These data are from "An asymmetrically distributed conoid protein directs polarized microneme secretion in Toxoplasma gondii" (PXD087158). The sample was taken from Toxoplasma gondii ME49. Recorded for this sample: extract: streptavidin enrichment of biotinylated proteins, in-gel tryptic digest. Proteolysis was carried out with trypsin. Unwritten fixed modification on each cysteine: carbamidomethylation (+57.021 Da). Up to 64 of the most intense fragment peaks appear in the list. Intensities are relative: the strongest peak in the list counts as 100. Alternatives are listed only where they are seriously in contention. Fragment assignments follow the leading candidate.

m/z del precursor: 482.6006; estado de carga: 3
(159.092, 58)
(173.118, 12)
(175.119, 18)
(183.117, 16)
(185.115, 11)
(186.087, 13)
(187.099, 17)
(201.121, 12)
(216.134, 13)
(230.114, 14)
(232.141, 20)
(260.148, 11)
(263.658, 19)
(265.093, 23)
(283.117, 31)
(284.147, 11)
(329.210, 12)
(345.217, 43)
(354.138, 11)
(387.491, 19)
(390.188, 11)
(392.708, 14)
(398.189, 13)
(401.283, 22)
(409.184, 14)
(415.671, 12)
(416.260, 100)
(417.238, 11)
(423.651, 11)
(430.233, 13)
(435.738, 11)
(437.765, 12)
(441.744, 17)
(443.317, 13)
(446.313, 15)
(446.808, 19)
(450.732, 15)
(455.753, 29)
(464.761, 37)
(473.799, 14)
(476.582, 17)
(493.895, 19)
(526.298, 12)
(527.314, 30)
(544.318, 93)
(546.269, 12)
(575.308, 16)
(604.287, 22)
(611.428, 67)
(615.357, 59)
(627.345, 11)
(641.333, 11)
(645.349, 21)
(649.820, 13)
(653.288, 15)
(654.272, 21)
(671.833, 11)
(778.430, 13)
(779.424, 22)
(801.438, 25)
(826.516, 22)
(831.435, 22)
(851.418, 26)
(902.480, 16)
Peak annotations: y1 +R = 175.119; y2 +G = 232.141; y3²⁺ +L = 173.118; y4 +A = 416.260; y6 +AQ = 615.357; y7 +W = 801.438; b2 +SK = 216.134; b3²⁺ +T = 159.092; b5 +QV = 544.318; b6 +T = 645.349; b7 +W = 831.435; b8 +A = 902.480; y7-NH3²⁺ = 392.708; b5-H2O = 526.298; b5-H2O²⁺ = 263.658; b6-H2O = 627.345; int. TQVT = 430.233
Likeliest peptide: SKTQVTWAQALGR 99%
Error: +0.9 ppm; Matched intensity: 38%; Bond coverage: 10 of 12; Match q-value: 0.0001; Order not fixed by the main ion series: S1-K2, Q4-V5